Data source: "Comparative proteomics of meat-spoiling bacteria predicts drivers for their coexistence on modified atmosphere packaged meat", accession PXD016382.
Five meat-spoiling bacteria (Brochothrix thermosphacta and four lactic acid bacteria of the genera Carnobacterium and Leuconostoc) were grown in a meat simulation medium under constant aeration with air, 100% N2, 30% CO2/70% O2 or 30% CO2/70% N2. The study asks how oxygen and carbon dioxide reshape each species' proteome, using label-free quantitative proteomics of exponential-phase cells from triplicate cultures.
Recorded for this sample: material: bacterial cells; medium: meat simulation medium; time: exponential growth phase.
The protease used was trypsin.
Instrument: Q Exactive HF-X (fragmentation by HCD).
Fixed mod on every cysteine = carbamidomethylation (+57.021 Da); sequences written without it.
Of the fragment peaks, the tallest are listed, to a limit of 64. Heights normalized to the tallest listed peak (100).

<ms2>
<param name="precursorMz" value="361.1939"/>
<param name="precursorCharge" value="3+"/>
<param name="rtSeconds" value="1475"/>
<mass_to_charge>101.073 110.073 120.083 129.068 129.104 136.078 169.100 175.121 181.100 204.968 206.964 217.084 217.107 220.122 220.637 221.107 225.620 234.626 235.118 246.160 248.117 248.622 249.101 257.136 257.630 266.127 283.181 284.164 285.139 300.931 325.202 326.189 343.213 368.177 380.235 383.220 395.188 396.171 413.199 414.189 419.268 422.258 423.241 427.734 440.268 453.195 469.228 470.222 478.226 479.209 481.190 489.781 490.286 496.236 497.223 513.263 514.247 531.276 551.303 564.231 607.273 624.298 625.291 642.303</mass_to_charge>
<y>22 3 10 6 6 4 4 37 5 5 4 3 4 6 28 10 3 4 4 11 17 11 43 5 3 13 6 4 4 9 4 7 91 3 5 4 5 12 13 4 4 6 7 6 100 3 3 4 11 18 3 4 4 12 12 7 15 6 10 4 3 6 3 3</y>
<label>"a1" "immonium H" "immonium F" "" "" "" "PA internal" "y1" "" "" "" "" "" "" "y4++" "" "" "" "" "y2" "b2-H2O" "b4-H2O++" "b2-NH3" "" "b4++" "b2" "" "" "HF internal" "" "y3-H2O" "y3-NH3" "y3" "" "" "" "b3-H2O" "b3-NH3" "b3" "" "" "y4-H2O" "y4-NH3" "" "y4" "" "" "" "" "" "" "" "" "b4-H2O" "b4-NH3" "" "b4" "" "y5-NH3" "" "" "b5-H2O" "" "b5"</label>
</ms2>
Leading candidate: QHFTQPPAR
Estimated confidence: almost certain
Molecular formula: C48H72N16O13
Monoisotopic mass: 1080.5465 Da
Precursor mass error: +12.4 ppm
Matched intensity: 73%
Backbone bonds with an ion: 7 of 8
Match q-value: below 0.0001
Neutral mass: 1080.560 Da
Order taken from the database: Q1-H2